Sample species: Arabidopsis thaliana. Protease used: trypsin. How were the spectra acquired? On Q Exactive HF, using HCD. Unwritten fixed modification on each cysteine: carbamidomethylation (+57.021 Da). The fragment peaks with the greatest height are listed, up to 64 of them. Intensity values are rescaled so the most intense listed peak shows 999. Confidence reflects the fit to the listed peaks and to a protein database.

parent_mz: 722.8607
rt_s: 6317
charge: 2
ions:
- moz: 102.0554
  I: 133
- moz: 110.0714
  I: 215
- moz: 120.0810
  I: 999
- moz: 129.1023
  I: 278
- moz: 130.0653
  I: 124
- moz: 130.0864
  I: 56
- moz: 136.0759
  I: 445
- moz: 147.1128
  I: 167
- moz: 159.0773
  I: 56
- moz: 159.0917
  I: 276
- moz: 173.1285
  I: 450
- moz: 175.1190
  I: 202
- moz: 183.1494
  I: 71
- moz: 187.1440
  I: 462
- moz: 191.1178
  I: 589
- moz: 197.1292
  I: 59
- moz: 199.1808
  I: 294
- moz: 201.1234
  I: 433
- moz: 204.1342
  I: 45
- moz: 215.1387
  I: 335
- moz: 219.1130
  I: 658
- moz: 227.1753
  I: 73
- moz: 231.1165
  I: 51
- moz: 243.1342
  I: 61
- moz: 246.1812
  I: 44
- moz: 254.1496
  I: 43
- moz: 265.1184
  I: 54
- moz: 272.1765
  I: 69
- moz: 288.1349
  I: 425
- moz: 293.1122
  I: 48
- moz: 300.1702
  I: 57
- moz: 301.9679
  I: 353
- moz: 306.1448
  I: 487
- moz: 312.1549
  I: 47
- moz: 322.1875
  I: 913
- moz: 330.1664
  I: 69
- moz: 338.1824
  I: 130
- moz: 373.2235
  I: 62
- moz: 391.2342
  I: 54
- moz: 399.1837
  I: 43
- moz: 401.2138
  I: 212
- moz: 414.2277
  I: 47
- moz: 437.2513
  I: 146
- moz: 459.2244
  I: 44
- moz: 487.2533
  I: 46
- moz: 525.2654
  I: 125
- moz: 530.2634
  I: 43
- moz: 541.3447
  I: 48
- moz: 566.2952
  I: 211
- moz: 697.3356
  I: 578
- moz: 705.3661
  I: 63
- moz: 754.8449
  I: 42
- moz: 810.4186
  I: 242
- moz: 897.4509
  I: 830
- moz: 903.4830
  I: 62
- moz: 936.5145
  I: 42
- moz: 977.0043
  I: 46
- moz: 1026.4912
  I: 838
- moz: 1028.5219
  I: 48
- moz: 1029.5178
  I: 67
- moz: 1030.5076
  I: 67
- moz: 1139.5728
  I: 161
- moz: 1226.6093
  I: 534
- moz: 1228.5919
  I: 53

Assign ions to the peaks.
y1 +R (175.1190), y2 +Y (338.1824), y3 +V (437.2513), y4 +E (566.2952), y5 +M (697.3356), y6 +I (810.4186), y7 +S (897.4509), y8 +E (1026.4912), y9 +L (1139.5728), y10 +S (1226.6093), b2 +FA (219.1130), b3 +S (306.1448), b3-18 (288.1349), b5-18 (530.2634), a2 (191.1178), internal AS (159.0773), internal SL-28 (173.1285), internal SL (201.1234), internal LE-28 (215.1387), internal LE (243.1342), internal SLE-18 (312.1549), internal SLE (330.1664), imm E (102.0554), imm F (120.0810), imm Y (136.0759)

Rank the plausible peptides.
FASLESIMEVYR 99%

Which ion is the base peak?
Ion: imm F. m/z: 120.0810. Corresponds to the immonium ion of phenylalanine.